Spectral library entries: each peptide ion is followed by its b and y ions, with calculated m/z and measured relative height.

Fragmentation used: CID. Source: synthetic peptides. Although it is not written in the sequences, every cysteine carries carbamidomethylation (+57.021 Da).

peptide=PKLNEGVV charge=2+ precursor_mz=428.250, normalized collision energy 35
1) 217.155 (55) <y2>
2) 226.155 (123) <b2>
3) 227.145 (27) <b4^2>
4) 274.176 (27) <y3>
5) 339.239 (55) <b3>
6) 369.711 (616) <b7^2>
7) 379.724 (41) <y7^2>
8) 403.219 (27) <y4>
9) 453.282 (123) <b4>
10) 517.262 (27) <y5>
11) 582.325 (164) <b5>
12) 630.346 (96) <y6>
13) 639.346 (123) <b6>
14) 738.414 (999) <b7>
15) 758.441 (41) <y7>

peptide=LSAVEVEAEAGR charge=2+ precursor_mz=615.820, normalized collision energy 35
1) 201.123 (30) <b2>
2) 232.140 (120) <y2>
3) 272.160 (80) <b3>
4) 303.178 (200) <y3>
5) 371.229 (200) <b4>
6) 430.709 (20) <y8^2>
7) 432.220 (320) <y4>
8) 480.243 (20) <y9^2>
9) 500.271 (220) <b5>
10) 503.257 (430) <y5>
11) 515.762 (90) <y10^2>
12) 559.278 (20) <y11^2>
13) 599.340 (280) <b6>
14) 632.300 (649) <y6>
15) 728.383 (180) <b7>
16) 731.368 (679) <y7>
17) 799.420 (140) <b8>
18) 860.411 (999) <y8>
19) 928.462 (130) <b9>
20) 959.479 (250) <y9>
21) 999.499 (150) <b10>
22) 1030.516 (210) <y10>
23) 1056.521 (40) <b11>
24) 1117.548 (40) <y11>

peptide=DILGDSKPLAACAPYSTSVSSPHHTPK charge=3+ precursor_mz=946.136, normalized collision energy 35
1) 342.202 (20) <b3>
2) 345.213 (50) <y3>
3) 358.696 (20) <y6^2>
4) 399.224 (30) <b4>
5) 402.212 (10) <y7^2>
6) 413.719 (20) <b8^2>
7) 445.728 (10) <y8^2>
8) 482.272 (40) <y4>
9) 495.262 (20) <y9^2>
10) 514.251 (50) <b5>
11) 538.778 (30) <y10^2>
12) 541.298 (20) <b11^2>
13) 589.302 (30) <y11^2>
14) 601.283 (100) <b6>
15) 619.331 (40) <y5>
16) 621.313 (20) <b12^2>
17) 632.818 (40) <y12^2>
18) 656.832 (20) <b13^2>
19) 705.358 (20) <b14^2>
20) 716.384 (210) <y6>
21) 729.378 (50) <b7>
22) 762.876 (300) <y14^2>
23) 786.890 (40) <b15^2>
24) 798.394 (110) <y15^2>
25) 803.416 (150) <y7>
26) 826.430 (60) <b8>
27) 830.406 (20) <b16^2>
28) 878.410 (70) <y16^2>
29) 880.930 (20) <b17^2>
30) 890.448 (390) <y8>
31) 913.928 (120) <y17^2>
32) 924.446 (40) <b18^2>
33) 973.980 (20) <b19^2>
34) 989.516 (140) <y9>
35) 1010.552 (80) <b10>
36) 1017.496 (20) <b20^2>
37) 1054.515 (999) <y20^2>
38) 1061.012 (40) <b21^2>
39) 1076.548 (180) <y10>
40) 1081.589 (90) <b11>
41) 1109.538 (40) <b22^2>
42) 1118.563 (100) <y21^2>
43) 1162.079 (230) <y22^2>
44) 1177.596 (200) <y11>
45) 1219.592 (50) <y23^2>
46) 1241.620 (100) <b12>
47) 1246.597 (230) <b24^2>
48) 1248.103 (190) <y24^2>
49) 1264.628 (120) <y12>
50) 1297.121 (130) <b25^2>
51) 1304.645 (80) <y25^2>
52) 1312.657 (330) <b13>
53) 1345.648 (10) <b26^2>
54) 1409.709 (10) <b14>
55) 1427.691 (30) <y13>
56) 1524.744 (160) <y14>
57) 1572.773 (30) <b15>
58) 1595.781 (20) <y15>

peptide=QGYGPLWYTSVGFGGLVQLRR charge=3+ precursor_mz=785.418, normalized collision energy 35
1) 331.220 (28) <y2>
2) 349.151 (42) <b3>
3) 406.172 (14) <b4>
4) 449.783 (28) <y8^2>
5) 551.828 (84) <y10^2>
6) 572.363 (56) <y4>
7) 601.362 (70) <y11^2>
8) 644.878 (113) <y12^2>
9) 671.431 (28) <y5>
10) 695.402 (324) <y13^2>
11) 776.933 (957) <y14^2>
12) 869.973 (999) <y15^2>
13) 926.515 (70) <y16^2>
14) 975.041 (422) <y17^2>
15) 1003.552 (478) <y18^2>
16) 1085.084 (535) <y19^2>
17) 1090.568 (42) <b20^2>
18) 1113.595 (56) <y20^2>

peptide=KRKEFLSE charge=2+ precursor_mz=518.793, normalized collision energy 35
1) 235.092 (230) <y2>
2) 285.203 (30) <b2>
3) 345.208 (20) <b5^2>
4) 348.177 (40) <y3>
5) 401.750 (569) <b6^2>
6) 413.298 (100) <b3>
7) 445.266 (999) <b7^2>
8) 454.745 (320) <y7^2>
9) 495.245 (70) <y4>
10) 542.341 (80) <b4>
11) 624.288 (10) <y5>
12) 689.409 (120) <b5>
13) 752.383 (50) <y6>
14) 802.493 (380) <b6>
15) 889.525 (30) <b7>
16) 908.484 (40) <y7>

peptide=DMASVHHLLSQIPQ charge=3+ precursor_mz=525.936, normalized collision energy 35
1) 244.129 (380) <y2>
2) 504.212 (20) <b5>
3) 610.298 (120) <b11^2>
4) 665.367 (20) <y12^2>
5) 666.840 (999) <b12^2>
6) 715.366 (150) <b13^2>

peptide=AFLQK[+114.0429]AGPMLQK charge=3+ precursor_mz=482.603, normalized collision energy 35
1) 147.113 (20) <y1>
2) 219.113 (190) <b2>
3) 275.171 (40) <y2>
4) 308.678 (310) <y5^2>
5) 332.197 (120) <b3>
6) 337.189 (120) <y6^2>
7) 351.700 (60) <b5^2>
8) 372.707 (60) <y7^2>
9) 387.219 (110) <b6^2>
10) 388.255 (70) <y3>
11) 415.730 (160) <b7^2>
12) 460.255 (190) <b4>
13) 464.256 (130) <b8^2>
14) 493.776 (250) <y8^2>
15) 519.296 (30) <y4>
16) 529.776 (30) <b9^2>
17) 557.805 (140) <y9^2>
18) 586.318 (60) <b10^2>
19) 614.348 (999) <y10^2>
20) 616.349 (579) <y5>
21) 650.348 (130) <b11^2>
22) 673.370 (380) <y6>
23) 687.882 (40) <y11^2>
24) 702.393 (30) <b5>
25) 744.407 (50) <y7>
26) 773.430 (60) <b6>
27) 830.452 (80) <b7>

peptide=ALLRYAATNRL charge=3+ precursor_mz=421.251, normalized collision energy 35
1) 132.102 (20) <y1>
2) 185.128 (220) <b2>
3) 252.150 (60) <y4^2>
4) 287.669 (60) <y5^2>
5) 298.213 (20) <b3>
6) 309.192 (20) <b5^2>
7) 323.188 (20) <y6^2>
8) 344.711 (310) <b6^2>
9) 380.229 (190) <b7^2>
10) 402.246 (100) <y3>
11) 404.719 (20) <y7^2>
12) 430.753 (30) <b8^2>
13) 454.314 (20) <b4>
14) 482.770 (80) <y8^2>
15) 503.294 (220) <y4>
16) 539.312 (999) <y9^2>
17) 565.825 (120) <b10^2>
18) 574.331 (240) <y5>
19) 595.854 (60) <y10^2>
20) 617.377 (20) <b5>
21) 688.414 (60) <b6>
22) 759.451 (30) <b7>

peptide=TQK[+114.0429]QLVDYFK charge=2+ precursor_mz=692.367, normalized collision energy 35
1) 230.114 (130) <b2>
2) 294.181 (170) <y2>
3) 336.174 (20) <y5^2>
4) 357.201 (20) <b5^2>
5) 406.735 (20) <b6^2>
6) 457.245 (589) <y3>
7) 464.248 (20) <b7^2>
8) 472.251 (420) <b3>
9) 545.780 (190) <b8^2>
10) 572.271 (949) <y4>
11) 577.814 (999) <y8^2>
12) 600.310 (140) <b4>
13) 619.314 (130) <b9^2>
14) 641.843 (120) <y9^2>
15) 671.340 (719) <y5>
16) 713.394 (110) <b5>
17) 784.424 (450) <y6>
18) 812.462 (440) <b6>
19) 912.483 (470) <y7>
20) 927.489 (320) <b7>
21) 1090.553 (100) <b8>
22) 1154.620 (749) <y8>
23) 1237.621 (240) <b9>

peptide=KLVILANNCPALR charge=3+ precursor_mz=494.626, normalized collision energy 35
1) 175.119 (106) <y1>
2) 228.650 (85) <y4^2>
3) 288.203 (85) <y2>
4) 308.665 (64) <y5^2>
5) 319.734 (42) <b6^2>
6) 341.255 (85) <b3>
7) 359.240 (64) <y3>
8) 365.687 (106) <y6^2>
9) 376.755 (64) <b7^2>
10) 422.708 (319) <y7^2>
11) 433.777 (213) <b8^2>
12) 454.339 (213) <b4>
13) 456.293 (999) <y4>
14) 458.227 (213) <y8^2>
15) 513.792 (638) <b9^2>
16) 514.769 (361) <y9^2>
17) 562.318 (128) <b10^2>
18) 567.423 (213) <b5>
19) 571.311 (149) <y10^2>
20) 597.837 (42) <b11^2>
21) 616.324 (340) <y5>
22) 620.845 (213) <y11^2>
23) 638.460 (128) <b6>
24) 654.379 (42) <b12^2>
25) 677.387 (64) <y12^2>
26) 730.366 (42) <y6>
27) 752.503 (64) <b7>
28) 866.546 (42) <b8>

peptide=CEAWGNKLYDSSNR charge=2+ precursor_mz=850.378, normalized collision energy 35
1) 290.081 (92) <b2>
2) 361.118 (355) <b3>
3) 376.194 (53) <y3>
4) 427.704 (26) <y7^2>
5) 463.226 (999) <y4>
6) 547.197 (79) <b4>
7) 548.773 (39) <y9^2>
8) 561.755 (39) <b9^2>
9) 577.283 (26) <y10^2>
10) 578.253 (263) <y5>
11) 604.218 (66) <b5>
12) 619.269 (26) <b10^2>
13) 662.785 (39) <b11^2>
14) 670.323 (237) <y11^2>
15) 706.301 (592) <b12^2>
16) 718.261 (79) <b6>
17) 741.316 (618) <y6>
18) 763.322 (66) <b13^2>
19) 770.363 (53) <y13^2>
20) 854.400 (79) <y7>
21) 959.440 (171) <b8>
22) 982.495 (223) <y8>
23) 1096.538 (210) <y9>
24) 1122.504 (105) <b9>
25) 1153.560 (749) <y10>
26) 1237.531 (723) <b10>
27) 1324.563 (13) <b11>
28) 1339.639 (223) <y11>
29) 1410.676 (66) <y12>
30) 1411.595 (66) <b12>
31) 1525.638 (53) <b13>